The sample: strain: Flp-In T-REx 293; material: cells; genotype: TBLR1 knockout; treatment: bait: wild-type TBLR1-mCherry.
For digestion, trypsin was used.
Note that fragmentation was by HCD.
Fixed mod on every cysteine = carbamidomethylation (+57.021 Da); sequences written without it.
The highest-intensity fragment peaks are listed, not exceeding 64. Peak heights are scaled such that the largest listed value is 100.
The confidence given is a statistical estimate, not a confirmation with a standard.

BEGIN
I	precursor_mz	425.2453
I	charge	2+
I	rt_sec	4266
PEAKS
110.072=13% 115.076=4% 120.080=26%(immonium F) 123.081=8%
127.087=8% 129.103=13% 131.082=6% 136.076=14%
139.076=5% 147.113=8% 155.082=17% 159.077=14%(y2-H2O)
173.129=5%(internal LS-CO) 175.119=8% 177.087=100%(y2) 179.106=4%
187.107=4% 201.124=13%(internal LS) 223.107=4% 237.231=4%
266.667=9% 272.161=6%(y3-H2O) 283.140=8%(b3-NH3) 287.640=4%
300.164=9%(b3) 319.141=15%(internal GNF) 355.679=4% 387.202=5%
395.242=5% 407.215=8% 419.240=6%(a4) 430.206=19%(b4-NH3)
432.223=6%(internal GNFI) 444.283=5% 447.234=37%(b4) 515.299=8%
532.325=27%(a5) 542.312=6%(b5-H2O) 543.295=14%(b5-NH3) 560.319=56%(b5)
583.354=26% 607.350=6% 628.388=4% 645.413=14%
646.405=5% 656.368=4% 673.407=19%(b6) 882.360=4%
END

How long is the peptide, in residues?
Length: 8 residues.

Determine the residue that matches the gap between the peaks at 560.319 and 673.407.
Gap 113.088: leucine or isoleucine (L/I), residue mass 113.084.

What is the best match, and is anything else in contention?
KGNFILSA - 95%